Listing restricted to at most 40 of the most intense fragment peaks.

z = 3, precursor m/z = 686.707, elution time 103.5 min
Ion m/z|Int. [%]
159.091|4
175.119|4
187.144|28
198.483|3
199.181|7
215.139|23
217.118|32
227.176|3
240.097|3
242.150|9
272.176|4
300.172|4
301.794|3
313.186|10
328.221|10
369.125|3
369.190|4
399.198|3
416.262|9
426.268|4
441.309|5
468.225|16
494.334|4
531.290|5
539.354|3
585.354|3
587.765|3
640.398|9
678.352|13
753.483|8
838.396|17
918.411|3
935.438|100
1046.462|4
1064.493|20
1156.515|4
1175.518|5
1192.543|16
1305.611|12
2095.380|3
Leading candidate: TLLLAQILQEPC[+57.0215]FDQLR
Probability correct: 99%
PTMs: carbamidomethylation on C12; Calculated monoisotopic mass: 2057.0979 Da; Matched intensity: 82%; Backbone bonds with an ion: 13 of 16; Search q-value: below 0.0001; Residues the ladder does not order: T1-L2, A5-Q6, Q15-L16
Interpreted peaks: y1 175.12 | a2 187.14 | int. LL-CO 199.18 | b2 215.14 | int. LL 227.18 | int. QI 242.15 | int. LAQ 313.19 | b3 328.22 | y3 416.26 | int. LLAQ 426.27 | b4 441.31 | y7 2+ 468.23 | b5-H2O 494.33 | y4 531.29 | y9-H2O 2+ 587.77 | b6 640.40 | y5 678.35 | b7 753.48 | y6 838.40 | y7-NH3 918.41 | y7 935.44 | y8-H2O 1046.46 | y8 1064.49 | y9-NH3 1175.52 | y9 1192.54 | y10 1305.61

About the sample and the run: The sample is from Sordaria macrospora. Digested with trypsin.